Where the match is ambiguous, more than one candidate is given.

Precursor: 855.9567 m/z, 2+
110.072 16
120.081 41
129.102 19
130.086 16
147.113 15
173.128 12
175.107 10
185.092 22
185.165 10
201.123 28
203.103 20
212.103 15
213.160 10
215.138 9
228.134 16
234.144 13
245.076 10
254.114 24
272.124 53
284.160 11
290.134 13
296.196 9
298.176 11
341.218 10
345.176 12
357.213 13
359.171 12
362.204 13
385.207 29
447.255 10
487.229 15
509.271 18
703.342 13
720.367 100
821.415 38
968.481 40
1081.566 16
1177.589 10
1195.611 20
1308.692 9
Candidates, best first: {"TTSLLNLFTPNFQSK": 0.99}
Molecular formula: C78H123N19O24
Calculated monoisotopic mass: 1709.8988 Da
Matched intensity: 83%
Backbone bonds with an ion: 12 of 14
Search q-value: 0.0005
Residues whose order the peaks leave open: P10-N11
Peak assignments: 120.081 is immonium F; 129.102 is y1-H2O; 130.086 is y1-NH3; 147.113 is y1; 173.128 is internal SL-CO; 175.107 is a2; 185.092 is b2-H2O; 201.123 is internal SL; 203.103 is b2; 212.103 is internal PN; 228.134 is internal LN; 234.144 is y2; 272.124 is b3-H2O; 290.134 is b3; 341.218 is internal LLN; 345.176 is y3-NH3; 359.171 is internal PNF; 362.204 is y3; 385.207 is b4-H2O; 487.229 is internal PNFQ; 509.271 is y4; 703.342 is y6-NH3; 720.367 is y6; 821.415 is y7; 968.481 is y8; 1081.566 is y9; 1177.589 is y10-H2O; 1195.611 is y10; 1308.692 is y11

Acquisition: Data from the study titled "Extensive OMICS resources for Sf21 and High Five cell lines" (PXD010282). The study covers Spodoptera frugiperda and Trichoplusia ni. Experimental condition: strain: Sf21; material: cells; extract: tryptic peptides, high pH reversed-phase prefractionated; method: MaxQuant Andromeda peak list, HCD FTMS. The proteins underwent trypsin digestion. Charge deconvolution was applied to those fragments whose charge was readable.